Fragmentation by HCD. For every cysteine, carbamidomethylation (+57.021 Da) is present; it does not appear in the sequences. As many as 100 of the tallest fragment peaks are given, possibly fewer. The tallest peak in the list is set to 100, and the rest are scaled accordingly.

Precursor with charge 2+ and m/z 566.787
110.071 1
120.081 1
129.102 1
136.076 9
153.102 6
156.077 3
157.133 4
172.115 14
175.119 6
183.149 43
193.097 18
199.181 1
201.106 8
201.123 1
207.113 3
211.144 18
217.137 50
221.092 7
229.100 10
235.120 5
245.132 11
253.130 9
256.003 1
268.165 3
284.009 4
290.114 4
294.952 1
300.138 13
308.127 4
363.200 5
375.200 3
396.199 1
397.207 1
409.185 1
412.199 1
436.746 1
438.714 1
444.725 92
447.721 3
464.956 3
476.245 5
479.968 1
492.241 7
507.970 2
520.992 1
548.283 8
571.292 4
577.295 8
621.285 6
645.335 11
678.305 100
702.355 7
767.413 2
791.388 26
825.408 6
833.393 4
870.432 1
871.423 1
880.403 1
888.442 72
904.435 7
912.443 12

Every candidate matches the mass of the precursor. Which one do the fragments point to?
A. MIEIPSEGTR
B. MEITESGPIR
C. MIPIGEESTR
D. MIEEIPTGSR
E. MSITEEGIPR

The peptide is MIPIGEESTR (C). Matches (b and y ions) = 4 for A, 2 for B, 10 for C, 5 for D and 1 for E.

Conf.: 99%
Fragment annotation: y1 at 175.12 | internal IP-CO at 183.15 | internal IP at 211.14 | a2 at 217.14 | b2 at 245.13 | internal PIG at 268.17 | y3 at 363.20 | y7++ at 396.20 | internal PIGE at 397.21 | y8++ at 444.73 | y4 at 492.24 | y5 at 621.29 | y6 at 678.31 | y7 at 791.39 | y8-H2O at 870.43 | y8-NH3 at 871.42 | y8 at 888.44
Likely also present: PMAMGPPPTPH/2 at m/z 566.77, with y1 at 156.08 | b2 at 229.10 | y2 at 253.13 | b3 at 300.14 | y5 at 548.28 | y6 at 645.34 | y7 at 702.36 | y8 at 833.39 | b9 at 880.40 | y9 at 904.44